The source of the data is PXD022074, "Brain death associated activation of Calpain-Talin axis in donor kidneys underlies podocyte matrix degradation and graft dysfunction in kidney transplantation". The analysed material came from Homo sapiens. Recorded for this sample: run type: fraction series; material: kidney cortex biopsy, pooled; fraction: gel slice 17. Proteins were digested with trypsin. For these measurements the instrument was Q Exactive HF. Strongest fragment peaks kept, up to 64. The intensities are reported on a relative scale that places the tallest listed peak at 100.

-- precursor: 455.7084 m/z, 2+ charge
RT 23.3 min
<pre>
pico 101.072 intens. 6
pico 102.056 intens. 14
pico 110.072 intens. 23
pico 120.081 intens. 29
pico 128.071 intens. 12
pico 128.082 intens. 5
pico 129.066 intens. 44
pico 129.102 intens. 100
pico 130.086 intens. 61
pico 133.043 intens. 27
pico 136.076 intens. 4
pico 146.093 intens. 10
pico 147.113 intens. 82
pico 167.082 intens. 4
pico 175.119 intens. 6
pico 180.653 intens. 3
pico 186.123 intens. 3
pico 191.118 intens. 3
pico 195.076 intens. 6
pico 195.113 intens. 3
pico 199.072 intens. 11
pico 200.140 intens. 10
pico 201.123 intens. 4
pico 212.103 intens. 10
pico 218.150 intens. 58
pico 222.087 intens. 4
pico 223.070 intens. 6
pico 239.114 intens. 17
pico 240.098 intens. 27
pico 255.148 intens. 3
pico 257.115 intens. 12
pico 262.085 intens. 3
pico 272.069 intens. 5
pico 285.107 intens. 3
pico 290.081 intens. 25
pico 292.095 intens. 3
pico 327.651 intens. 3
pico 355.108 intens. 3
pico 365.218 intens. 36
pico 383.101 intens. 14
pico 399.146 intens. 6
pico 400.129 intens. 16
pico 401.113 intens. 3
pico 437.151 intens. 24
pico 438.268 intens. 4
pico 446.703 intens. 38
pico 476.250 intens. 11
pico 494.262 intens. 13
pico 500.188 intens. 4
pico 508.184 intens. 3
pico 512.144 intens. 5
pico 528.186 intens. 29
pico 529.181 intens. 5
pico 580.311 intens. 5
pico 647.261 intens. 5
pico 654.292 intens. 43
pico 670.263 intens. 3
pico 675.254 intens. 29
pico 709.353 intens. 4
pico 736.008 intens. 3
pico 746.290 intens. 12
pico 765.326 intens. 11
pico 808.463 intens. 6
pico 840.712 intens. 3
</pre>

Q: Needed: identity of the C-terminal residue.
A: K, lysine.

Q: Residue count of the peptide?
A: Number of residues: 7.

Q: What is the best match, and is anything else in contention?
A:
1. QQC(+57.02)EFAK, 0.99

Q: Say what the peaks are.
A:
147.113,y1
218.150,y2
365.218,y3
494.262,y4
654.292,y5
327.651,y5++
129.102,y1-H2O
130.086,y1-NH3
200.140,y2-H2O
201.123,y2-NH3
476.250,y4-H2O
765.326,y6-NH3
239.114,b2-H2O
240.098,b2-NH3
399.146,b3-H2O
400.129,b3-NH3
528.186,b4-H2O
675.254,b5-H2O
746.290,b6-H2O
101.072,a1
446.703,precursor-H2O++
262.085,internal-C(+57.02)E-CO
272.069,internal-C(+57.02)E-H2O
290.081,internal-C(+57.02)E
437.151,internal-C(+57.02)EF
508.184,internal-C(+57.02)EFA
102.056,imm E
120.081,imm F
133.043,imm C(cam)